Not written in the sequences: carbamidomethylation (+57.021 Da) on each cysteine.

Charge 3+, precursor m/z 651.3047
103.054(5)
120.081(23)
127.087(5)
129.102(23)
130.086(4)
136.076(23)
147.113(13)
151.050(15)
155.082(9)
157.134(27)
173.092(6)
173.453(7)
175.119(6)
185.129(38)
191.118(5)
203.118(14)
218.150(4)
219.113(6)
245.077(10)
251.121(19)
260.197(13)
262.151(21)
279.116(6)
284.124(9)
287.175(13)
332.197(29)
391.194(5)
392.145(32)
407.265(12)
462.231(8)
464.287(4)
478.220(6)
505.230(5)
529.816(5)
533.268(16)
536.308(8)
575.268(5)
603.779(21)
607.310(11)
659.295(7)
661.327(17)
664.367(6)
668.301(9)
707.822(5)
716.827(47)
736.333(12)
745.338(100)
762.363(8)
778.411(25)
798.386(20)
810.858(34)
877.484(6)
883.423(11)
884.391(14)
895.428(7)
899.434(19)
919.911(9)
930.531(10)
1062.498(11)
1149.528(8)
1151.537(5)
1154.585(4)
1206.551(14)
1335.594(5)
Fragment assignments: y1 +R 175.12 | y2 +S 262.15 | y3 +E 391.19 | y4 +A 462.23 | y5 +A 533.27 | y6 +Q 661.33 | y7 +H 798.39 | y8 +T 899.43 | y9 +Y 1062.50 | y10 +S 1149.53 | y10^2 575.27 | y11 +G 1206.55 | y11^2 603.78 | y12 +E 1335.59 | y12^2 668.30 | y13^2 +P 716.83 | y14^2 +G 745.34 | y15^2 +M 810.86 | y16^2 +F 884.39 | y17^2 +A 919.91 | b2 +IA 185.13 | b3 +F 332.20 | y12-H2O^2 659.30 | y13-H2O^2 707.82 | y14-H2O^2 736.33 | a2 157.13 | int GP-CO 127.09 | int GP 155.08 | int AF-CO 191.12 | int AF 219.11 | int FM-CO 251.12 | int FM 279.12 | int GPE 284.12 | imm F 120.08 | imm Y 136.08
Call: IAFMGPEGSYTHQAAESR - 99%
Chemical formula: C84H126N24O28S
Mass error: +1.5 ppm
Share of listed intensity explained: 68%
Backbone bonds with an ion: 17 of 17
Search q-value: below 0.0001
Organism: Sulfurospirillum multivorans
Neutral mass: 1950.892 Da
Order not fixed by the main ion series: none
Likely co-fragmented peptide: EANENKINYVNAEFVAK, charge 3, m/z 651.66; its peaks: y1 147.11 | y2 218.15 | y4 464.29 | y6 664.37 | y7 778.41 | y8 877.48 | y10 1154.59

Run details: Organisms in this study: Sulfurospirillum multivorans and Sulfurospirillum cavolei NBRC 109482. Conditions of this sample: material: cells; extract: crude extract, short SDS gel cleanup. The peptides come from proteins digested with trypsin. Acquired on Orbitrap Fusion with HCD.